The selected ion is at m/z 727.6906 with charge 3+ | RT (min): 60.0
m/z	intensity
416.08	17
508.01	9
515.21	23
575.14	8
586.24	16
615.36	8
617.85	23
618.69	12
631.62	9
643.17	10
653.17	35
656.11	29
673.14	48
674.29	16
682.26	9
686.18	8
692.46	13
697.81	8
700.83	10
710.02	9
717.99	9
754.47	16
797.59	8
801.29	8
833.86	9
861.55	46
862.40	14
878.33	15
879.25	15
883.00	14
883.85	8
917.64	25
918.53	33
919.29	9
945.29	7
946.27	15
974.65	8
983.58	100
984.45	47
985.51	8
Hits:
* TLMLN(deam)EDKPADDYSAVLQR isolated at M+1 [0.90]
Mods: deamidation on N5; Share of listed intensity explained: 49%; Residues the ladder does not order: T1-L2, M3-L4, N5-D7, P9-D11, D12-Y13, L17-R19
Interpreted peaks:
* 416.08 = y3
* 515.21 = y4
* 586.24 = y5
* 617.85 = y11++
* 682.26 = y12++
* 861.55 = y15++
* 983.58 = y17++
* 946.27 = b8
* 615.36 = b11++
* 754.47 = b13++
* 797.59 = b14++
* 883.00 = b16++
* 686.18 = b6-NH3
* 801.29 = b7-NH3
* 673.14 = y6 or b12++

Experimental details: The digest was prepared with trypsin. Fragmentation mode: CID. Fragment masses are of low resolution, good to about 0.5 m/z.